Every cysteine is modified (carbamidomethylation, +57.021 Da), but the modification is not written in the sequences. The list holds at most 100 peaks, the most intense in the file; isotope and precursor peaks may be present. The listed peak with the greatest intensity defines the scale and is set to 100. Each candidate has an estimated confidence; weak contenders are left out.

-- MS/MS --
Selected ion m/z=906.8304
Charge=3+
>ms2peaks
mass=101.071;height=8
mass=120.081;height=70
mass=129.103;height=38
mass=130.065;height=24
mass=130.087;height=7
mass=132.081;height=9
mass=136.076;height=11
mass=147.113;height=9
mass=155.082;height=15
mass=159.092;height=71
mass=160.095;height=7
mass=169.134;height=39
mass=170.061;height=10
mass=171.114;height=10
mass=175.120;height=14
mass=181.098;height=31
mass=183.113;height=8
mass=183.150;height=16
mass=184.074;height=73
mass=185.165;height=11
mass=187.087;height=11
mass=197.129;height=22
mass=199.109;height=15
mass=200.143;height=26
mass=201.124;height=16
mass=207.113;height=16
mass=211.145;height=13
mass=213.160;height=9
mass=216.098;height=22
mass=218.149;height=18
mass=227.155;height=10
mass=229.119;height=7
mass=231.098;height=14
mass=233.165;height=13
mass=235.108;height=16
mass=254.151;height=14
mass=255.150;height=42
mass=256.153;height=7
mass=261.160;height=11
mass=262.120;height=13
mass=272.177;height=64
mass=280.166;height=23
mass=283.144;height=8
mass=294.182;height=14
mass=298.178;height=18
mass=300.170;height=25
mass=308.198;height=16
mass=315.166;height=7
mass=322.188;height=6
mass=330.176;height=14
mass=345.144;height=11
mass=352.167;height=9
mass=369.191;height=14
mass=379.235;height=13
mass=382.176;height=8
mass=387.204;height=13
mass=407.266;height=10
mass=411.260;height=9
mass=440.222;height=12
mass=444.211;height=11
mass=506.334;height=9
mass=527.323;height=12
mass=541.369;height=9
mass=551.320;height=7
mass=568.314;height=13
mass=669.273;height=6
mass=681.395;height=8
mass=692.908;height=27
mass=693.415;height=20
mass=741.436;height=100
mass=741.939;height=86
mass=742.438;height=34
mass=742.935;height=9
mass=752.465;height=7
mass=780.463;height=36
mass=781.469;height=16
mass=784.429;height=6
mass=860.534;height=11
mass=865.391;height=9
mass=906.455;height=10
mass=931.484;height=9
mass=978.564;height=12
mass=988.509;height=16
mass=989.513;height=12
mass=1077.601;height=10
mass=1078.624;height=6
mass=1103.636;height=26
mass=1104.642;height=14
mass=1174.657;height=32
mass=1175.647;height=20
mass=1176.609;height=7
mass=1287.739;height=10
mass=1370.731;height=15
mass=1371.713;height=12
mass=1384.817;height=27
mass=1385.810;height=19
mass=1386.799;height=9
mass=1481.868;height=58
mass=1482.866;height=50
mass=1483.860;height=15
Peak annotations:
159.092  imm W
120.081  imm F
129.103  y1-H2O
780.463  b8
280.166  internal VPT-H2O
298.178  internal VPT
988.509  y8
781.469  b8 M+1
254.151  internal PGV
294.182  y2
978.564  b10
989.513  y8 M+1
527.323  b5
136.076  imm Y
185.165  a2
407.266  y3
411.260  internal PTVL
147.113  y1
506.334  y4
213.160  b2
681.395  b7
160.095  imm W M+1
315.166  internal KGE
752.465  a8
130.087  y1-NH3
551.320  internal PGVPTV
784.429  y6
Putative peptide: VLKGEPGVPTVLSAPVWGFYDVLFK (99%)
Elemental formula: C133H200N28O33 | Monoisotopic mass: 2717.4833 Da | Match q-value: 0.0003 | Protein match: 2-methylcitrate dehydratase (NCU00680, Q7SHX3) | Protein's organism: Neurospora crassa | Residues whose order the peaks leave open: V1-L2, K3-E5, P6-G7, P9-T10, V11-W17, G18-F19, Y20-D21

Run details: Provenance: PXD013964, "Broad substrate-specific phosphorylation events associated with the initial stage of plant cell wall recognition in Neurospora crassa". Taxon: Neurospora crassa. The sample: strain: FGSC 2489; genotype: wild type; medium: Vogel's salts, pre-grown on 2% sucrose; treatment: D-galacturonic acid + L-rhamnose; dose: 1 mM each; time: 2 minute. Cleaved with trypsin. Instrument for these spectra: Q Exactive.